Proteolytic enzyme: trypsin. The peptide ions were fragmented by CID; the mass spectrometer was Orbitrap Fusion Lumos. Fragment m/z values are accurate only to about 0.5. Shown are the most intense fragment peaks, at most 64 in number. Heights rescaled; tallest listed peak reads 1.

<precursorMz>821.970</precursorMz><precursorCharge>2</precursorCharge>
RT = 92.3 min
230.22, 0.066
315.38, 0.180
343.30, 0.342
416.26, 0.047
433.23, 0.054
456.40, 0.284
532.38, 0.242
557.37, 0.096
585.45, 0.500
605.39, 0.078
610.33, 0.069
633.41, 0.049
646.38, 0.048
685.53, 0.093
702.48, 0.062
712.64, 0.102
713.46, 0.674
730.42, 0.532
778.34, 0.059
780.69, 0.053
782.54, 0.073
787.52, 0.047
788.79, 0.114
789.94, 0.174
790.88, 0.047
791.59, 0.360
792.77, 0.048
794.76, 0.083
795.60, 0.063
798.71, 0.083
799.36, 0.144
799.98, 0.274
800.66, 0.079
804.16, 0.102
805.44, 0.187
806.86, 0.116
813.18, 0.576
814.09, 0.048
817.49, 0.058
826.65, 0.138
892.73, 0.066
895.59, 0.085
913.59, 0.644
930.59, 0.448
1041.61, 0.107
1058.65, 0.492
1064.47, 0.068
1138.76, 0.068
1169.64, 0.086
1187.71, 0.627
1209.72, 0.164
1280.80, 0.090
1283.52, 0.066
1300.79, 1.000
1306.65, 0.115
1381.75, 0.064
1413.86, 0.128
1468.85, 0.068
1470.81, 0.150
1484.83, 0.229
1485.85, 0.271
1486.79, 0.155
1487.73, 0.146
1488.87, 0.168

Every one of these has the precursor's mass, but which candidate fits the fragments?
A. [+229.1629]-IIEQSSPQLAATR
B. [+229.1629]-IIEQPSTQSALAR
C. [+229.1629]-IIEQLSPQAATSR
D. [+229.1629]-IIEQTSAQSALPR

Best fit: C
Matching the b and y ions to the spectrum gives 10 for A, 9 for B, 18 for C and 10 for D.

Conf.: very strong, 99%
Annotated peaks: {"a1": 315.38, "b1": 343.30, "y4-H2O": 416.26, "b2": 456.40, "a3": 557.37, "b3": 585.45, "y6": 633.41, "a4": 685.53, "b4": 713.46, "y7": 730.42, "a5": 798.71, "precursor-H2O^2": 813.18, "y8": 817.49, "b5": 826.65, "b6-H2O": 895.59, "b6": 913.59, "y9": 930.59, "y10-NH3": 1041.61, "y10": 1058.65, "b8": 1138.76, "y11-H2O": 1169.64, "y11": 1187.71, "b9": 1209.72, "b10": 1280.80, "y12": 1300.79, "b11": 1381.75, "b12": 1468.85}